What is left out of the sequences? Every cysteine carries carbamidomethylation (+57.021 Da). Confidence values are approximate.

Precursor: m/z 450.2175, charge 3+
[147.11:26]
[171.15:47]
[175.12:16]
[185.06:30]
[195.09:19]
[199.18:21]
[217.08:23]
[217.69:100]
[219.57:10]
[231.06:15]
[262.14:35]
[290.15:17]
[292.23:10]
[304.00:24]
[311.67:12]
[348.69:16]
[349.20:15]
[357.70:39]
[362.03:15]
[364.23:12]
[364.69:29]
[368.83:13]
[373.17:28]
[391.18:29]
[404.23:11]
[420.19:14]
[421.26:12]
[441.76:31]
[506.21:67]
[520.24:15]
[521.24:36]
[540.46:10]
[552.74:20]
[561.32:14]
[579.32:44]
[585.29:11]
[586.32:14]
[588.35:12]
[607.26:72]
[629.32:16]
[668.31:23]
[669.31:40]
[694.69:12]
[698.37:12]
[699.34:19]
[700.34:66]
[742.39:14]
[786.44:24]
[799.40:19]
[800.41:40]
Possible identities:
1) IIHGTGYTDEDK - 99%
Modified residues: none
Elemental formula: C58H89N15O22
Calculated mass: 1347.6307 Da
Precursor mass error: +0.0 ppm
Matched intensity: 31%
Bond coverage: 8 of 11
Observed mass: 1347.631 Da
Stretches of unproven order: I1-H3, T5-G6
Peak identities:
147.11: y1
262.14: y2
391.18: y3
506.21: y4
607.26: y5
364.23: b3
421.26: b4
579.32: b6
742.39: b7
373.17: y3-H2O
552.74: y10-H2O²⁺
561.32: b6-H2O
199.18: a2

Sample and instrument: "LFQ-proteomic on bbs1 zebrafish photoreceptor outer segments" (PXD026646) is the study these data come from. The sample was obtained from Danio rerio. Sample details: material: photoreceptor outer segments (retina); genotype: bbs1 knockout; time: adult, 5 months; extract: sucrose gradient enriched outer segments. For digestion, trypsin was used. Spectra were acquired by HCD fragmentation; the instrument was Q Exactive HF.